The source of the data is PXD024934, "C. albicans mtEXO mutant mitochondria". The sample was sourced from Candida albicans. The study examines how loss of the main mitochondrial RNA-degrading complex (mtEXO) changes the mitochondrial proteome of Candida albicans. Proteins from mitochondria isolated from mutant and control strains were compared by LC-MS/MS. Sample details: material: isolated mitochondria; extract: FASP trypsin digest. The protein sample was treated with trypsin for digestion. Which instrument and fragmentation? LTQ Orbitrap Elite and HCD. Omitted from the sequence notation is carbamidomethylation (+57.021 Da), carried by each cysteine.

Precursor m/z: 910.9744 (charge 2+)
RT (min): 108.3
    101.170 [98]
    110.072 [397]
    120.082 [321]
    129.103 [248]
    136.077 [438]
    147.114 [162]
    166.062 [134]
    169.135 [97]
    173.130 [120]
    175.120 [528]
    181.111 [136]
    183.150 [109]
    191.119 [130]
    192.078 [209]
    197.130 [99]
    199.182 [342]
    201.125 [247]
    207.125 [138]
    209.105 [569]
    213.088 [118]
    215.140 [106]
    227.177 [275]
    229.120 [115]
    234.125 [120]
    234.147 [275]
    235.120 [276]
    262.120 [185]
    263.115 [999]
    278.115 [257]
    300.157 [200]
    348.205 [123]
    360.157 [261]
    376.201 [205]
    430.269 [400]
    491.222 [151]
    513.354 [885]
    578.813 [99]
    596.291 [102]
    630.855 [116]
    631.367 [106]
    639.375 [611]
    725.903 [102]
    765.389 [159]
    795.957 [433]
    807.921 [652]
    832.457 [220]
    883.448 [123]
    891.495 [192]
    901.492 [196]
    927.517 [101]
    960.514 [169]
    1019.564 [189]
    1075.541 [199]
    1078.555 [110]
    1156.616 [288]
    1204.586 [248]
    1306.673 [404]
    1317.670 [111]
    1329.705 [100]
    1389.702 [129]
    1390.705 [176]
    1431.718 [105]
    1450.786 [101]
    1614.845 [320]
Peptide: LIYNLEDQGGELTSLR
How sure: near certain, 99%
Mods: none; Theoretical neutral mass: 1819.9316 Da; Matched intensity: 17%; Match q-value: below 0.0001; From protein: Histidine--tRNA ligase, mitochondrial (HTS1, Q5AJX0); Measured neutral mass: 1819.934 Da; Residues the ladder does not order: G9-L15
What each peak is:
    101.170 [98] ?
    110.072 [397] ?
    120.082 [321] ?
    129.103 [248] ?
    136.077 [438] immonium Y
    147.114 [162] ?
    166.062 [134] ?
    169.135 [97] ?
    173.130 [120] ?
    175.120 [528] y1
    181.111 [136] ?
    183.150 [109] ?
    191.119 [130] ?
    192.078 [209] ?
    197.130 [99] ?
    199.182 [342] a2
    201.125 [247] ?
    207.125 [138] ?
    209.105 [569] ?
    213.088 [118] ?
    215.140 [106] ?
    227.177 [275] b2
    229.120 [115] ?
    234.125 [120] ?
    234.147 [275] ?
    235.120 [276] ?
    262.120 [185] ?
    263.115 [999] ?
    278.115 [257] ?
    300.157 [200] ?
    348.205 [123] ?
    360.157 [261] ?
    376.201 [205] ?
    430.269 [400] ?
    491.222 [151] ?
    513.354 [885] ?
    578.813 [99] ?
    596.291 [102] ?
    630.855 [116] ?
    631.367 [106] ?
    639.375 [611] ?
    725.903 [102] ?
    765.389 [159] ?
    795.957 [433] ?
    807.921 [652] ?
    832.457 [220] y8
    883.448 [123] ?
    891.495 [192] ?
    901.492 [196] ?
    927.517 [101] ?
    960.514 [169] y9
    1019.564 [189] ?
    1075.541 [199] y10
    1078.555 [110] ?
    1156.616 [288] ?
    1204.586 [248] y11
    1306.673 [404] ?
    1317.670 [111] y12
    1329.705 [100] ?
    1389.702 [129] ?
    1390.705 [176] ?
    1431.718 [105] y13
    1450.786 [101] ?
    1614.845 [320] ?
Likely co-fragmented peptide: AHPFDVHQFVLEVER/2 at m/z 911.97, with b2 209.105, y7 891.495, y8 1019.564, y9 1156.616, y13 1614.845